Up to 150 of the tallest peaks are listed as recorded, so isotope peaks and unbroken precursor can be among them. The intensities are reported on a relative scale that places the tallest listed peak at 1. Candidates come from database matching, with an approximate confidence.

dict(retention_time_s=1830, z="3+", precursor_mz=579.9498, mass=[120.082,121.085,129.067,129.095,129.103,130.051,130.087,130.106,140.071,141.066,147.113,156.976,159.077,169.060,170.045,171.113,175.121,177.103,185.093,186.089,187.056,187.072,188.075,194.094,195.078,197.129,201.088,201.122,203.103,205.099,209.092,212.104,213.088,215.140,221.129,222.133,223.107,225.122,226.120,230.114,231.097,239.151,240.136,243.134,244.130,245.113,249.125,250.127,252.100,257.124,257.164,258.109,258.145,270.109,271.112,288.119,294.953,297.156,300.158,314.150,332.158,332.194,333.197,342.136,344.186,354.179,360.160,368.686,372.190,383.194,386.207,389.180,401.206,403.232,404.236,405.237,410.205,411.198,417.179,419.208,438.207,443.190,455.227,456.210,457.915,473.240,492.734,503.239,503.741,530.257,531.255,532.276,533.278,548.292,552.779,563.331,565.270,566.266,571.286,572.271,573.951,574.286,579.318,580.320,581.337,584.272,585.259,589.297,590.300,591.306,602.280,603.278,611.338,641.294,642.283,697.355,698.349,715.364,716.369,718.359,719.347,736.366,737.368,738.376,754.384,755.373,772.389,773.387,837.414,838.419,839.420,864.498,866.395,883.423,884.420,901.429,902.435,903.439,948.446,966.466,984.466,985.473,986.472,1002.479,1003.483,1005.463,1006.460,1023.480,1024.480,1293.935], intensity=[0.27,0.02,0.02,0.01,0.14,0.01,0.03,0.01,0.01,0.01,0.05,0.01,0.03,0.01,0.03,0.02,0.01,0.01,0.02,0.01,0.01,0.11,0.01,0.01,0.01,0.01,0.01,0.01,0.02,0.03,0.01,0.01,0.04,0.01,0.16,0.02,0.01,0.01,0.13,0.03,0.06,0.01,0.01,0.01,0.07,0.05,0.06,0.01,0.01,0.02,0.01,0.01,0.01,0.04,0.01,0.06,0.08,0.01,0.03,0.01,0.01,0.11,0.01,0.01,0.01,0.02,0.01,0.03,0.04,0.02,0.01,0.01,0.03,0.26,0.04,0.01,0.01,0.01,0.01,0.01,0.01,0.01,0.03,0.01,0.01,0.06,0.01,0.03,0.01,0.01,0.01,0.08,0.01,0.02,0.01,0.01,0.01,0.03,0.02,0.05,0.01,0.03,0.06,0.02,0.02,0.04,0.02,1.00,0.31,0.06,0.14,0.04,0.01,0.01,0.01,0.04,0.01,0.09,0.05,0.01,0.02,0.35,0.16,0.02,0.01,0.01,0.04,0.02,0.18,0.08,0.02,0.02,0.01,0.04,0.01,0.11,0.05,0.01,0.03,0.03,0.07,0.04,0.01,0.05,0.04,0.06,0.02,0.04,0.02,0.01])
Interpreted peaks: 120.082 imm F; 121.085 imm F iso1; 129.067 internal-AG; 129.103 y1-H2O; 130.087 y1-NH3; 130.106 y1-H2O iso1; 147.113 y1; 159.077 internal-GE-CO; 169.060 internal-GE-H2O; 171.113 internal-LG; 177.103 internal-FG-CO; 186.089 internal-GQ; 187.072 internal-GE; 188.075 internal-GE iso1; 201.088 internal-EA; 203.103 internal-TE-CO; 205.099 internal-FG; 212.104 internal-QT-H2O; 213.088 internal-TE-H2O; 215.140 internal-EL-CO; 221.129 internal-TF-CO; 222.133 internal-TF-CO iso1; 226.120 b2-H2O; 230.114 internal-QT; 231.097 internal-TE; 243.134 internal-EL; 244.130 b2; 249.125 internal-TF; 250.127 internal-TF iso1; 257.124 internal-AGQ; 257.164 y2-H2O; 258.109 internal-GEA; 258.145 y2-NH3; 270.109 internal-GET-H2O; 271.112 internal-GET-H2O iso1; 288.119 internal-GET; 300.158 internal-ELG; 332.194 y3; 333.197 y3 iso1; 344.186 internal-TEL; 354.179 b3-H2O; 368.686 y7++; 372.190 b3; 386.207 y4-NH3; 401.206 internal-TELG; 403.232 y4; 404.236 y4 iso1; 405.237 y4 iso2; 410.205 y8-H2O++; 419.208 y8++; 455.227 b4-H2O; 456.210 b4-NH3; 473.240 b4; 492.734 b9-H2O++; 503.239 y10-H2O++; 503.741 y10-H2O++ iso1; 532.276 y5; 533.278 y5 iso1; 571.286 y6-H2O; 572.271 y6-NH3; 573.951 precursor-H2O+++; 574.286 a5; 584.272 b5-H2O; 585.259 b5-NH3; 589.297 y6; 590.300 y6 iso1; 591.306 y6 iso2; 602.280 b5; 697.355 b6-H2O; 715.364 b6; 716.369 b6 iso1; 718.359 y7-H2O; 736.366 y7; 737.368 y7 iso1; 738.376 y7 iso2; 754.384 b7-H2O; 772.389 b7; 773.387 b7 iso1; 837.414 y8; 838.419 y8 iso1; 839.420 y8 iso2; 883.423 b8-H2O; 884.420 b8-H2O iso1; 901.429 b8; 902.435 b8 iso1; 903.439 b8 iso2; 948.446 y9-H2O; 966.466 y9; 984.466 b9-H2O; 985.473 b9-H2O iso1; 986.472 b9-H2O iso2; 1002.479 b9; 1003.483 b9 iso1; 1005.463 y10-H2O; 1006.460 y10-H2O iso1; 1023.480 y10; 1024.480 y10 iso1
Possible sequences: {"DKQTELGETFGEAGQK": "very strong, 99%"}
Theoretical neutral mass: 1736.8217 Da
Matched intensity: 88%
Species: Homo sapiens
Precursor neutral mass: 1736.828 Da

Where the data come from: The biological material was derived from Homo sapiens. The protease used was trypsin. Fragmentation | HCD.